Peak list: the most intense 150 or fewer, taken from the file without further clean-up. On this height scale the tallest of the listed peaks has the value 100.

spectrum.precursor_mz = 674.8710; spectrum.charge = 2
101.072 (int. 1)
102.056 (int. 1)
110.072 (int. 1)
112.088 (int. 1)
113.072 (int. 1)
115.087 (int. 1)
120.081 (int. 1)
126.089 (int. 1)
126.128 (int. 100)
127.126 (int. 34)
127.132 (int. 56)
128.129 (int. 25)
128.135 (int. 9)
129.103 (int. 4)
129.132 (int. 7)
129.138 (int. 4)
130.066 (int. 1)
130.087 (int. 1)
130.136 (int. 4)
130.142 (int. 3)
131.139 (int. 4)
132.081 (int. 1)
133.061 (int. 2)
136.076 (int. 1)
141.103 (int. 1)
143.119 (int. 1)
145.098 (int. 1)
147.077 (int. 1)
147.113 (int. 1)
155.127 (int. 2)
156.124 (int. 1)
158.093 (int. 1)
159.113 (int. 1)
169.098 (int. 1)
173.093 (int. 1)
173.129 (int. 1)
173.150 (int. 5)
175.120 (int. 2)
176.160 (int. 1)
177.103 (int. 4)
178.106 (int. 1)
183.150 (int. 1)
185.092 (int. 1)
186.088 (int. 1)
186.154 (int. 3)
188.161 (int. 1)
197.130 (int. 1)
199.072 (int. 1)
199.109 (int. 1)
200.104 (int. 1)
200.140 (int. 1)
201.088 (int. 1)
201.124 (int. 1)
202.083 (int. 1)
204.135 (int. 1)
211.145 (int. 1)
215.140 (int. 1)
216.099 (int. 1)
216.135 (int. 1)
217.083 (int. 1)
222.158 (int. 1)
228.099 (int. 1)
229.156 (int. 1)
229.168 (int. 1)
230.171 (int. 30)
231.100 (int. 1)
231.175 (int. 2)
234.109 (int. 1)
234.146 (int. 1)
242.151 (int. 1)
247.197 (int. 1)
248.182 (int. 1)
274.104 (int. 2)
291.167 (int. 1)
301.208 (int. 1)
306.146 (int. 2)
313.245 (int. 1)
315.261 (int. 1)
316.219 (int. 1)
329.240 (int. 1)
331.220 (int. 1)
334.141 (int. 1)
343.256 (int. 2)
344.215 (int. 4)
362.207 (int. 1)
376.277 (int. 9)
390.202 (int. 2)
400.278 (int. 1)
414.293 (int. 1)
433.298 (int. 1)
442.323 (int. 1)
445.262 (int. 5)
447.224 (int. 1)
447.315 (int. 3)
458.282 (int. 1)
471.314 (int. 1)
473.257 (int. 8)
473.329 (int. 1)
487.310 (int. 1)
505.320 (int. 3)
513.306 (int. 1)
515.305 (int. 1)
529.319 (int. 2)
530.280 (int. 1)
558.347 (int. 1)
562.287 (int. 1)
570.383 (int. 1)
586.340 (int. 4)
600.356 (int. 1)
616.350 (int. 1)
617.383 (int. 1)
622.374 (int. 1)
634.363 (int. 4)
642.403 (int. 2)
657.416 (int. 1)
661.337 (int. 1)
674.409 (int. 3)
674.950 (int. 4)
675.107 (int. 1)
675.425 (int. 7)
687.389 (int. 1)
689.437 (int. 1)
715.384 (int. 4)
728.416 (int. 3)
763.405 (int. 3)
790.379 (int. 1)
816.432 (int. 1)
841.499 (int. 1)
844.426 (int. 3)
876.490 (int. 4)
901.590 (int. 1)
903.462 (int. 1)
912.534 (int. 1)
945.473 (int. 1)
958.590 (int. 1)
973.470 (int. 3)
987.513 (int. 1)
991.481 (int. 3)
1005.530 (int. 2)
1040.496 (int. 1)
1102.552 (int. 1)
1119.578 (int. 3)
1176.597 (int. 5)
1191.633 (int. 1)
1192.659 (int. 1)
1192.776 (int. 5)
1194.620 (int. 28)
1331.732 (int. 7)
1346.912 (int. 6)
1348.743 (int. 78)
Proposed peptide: (+229.16)-NELEEEK(+229.16), 0.99
Modifications: a TMT 6/10/11-plex tag on the N-terminus and a TMT 6/10/11-plex tag on K7 | Molecular formula: C52[13C]8H99N11[15N]2O21 | Calculated monoisotopic mass: 1347.7288 Da | Matched intensity: 71% | Bond coverage: 6 of 6 | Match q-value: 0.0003 | From protein: Malate dehydrogenase (mdh, Q0K8F5) | Protein positions: 313-319 | Taxon: Cupriavidus necator | Peptide ends: one end was not made by the enzyme | Residues whose order the peaks leave open: none
Assigned peaks: y(1) = 376.277, y(2) = 505.320, y(3) = 634.363, y(4) = 763.405, y(5) = 876.490, y(6) = 1005.530, b(1) = 344.215, b(2) = 473.257, b(3) = 586.340, b(4) = 715.384, b(5) = 844.426, b(6) = 973.470, y(2)-H2O = 487.310, y(3)-H2O = 616.350, y(6)-H2O = 987.513, a(1) = 316.219, a(2) = 445.262, a(3) = 558.347, a(4) = 687.389, a(5) = 816.432, a(6) = 945.473, precursor = 1348.743, imm. E = 102.056, cleaved tag = 230.171, reporter ion = 126.128, reporter ion = 127.126, reporter ion = 127.132, reporter ion = 128.129, reporter ion = 128.135, reporter ion = 129.132, reporter ion = 129.138, reporter ion = 130.136, reporter ion = 130.142, reporter ion = 131.139, cleaved tag M+1 = 231.175

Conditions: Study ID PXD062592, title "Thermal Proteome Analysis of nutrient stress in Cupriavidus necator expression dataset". The sample was obtained from Cupriavidus necator H16. Sample details: strain: H16; material: cells. Protease for the digest: trypsin. MS/MS acquired on Q Exactive. Processing: isotope clusters collapsed and converted to charge 1; other peaks left as measured.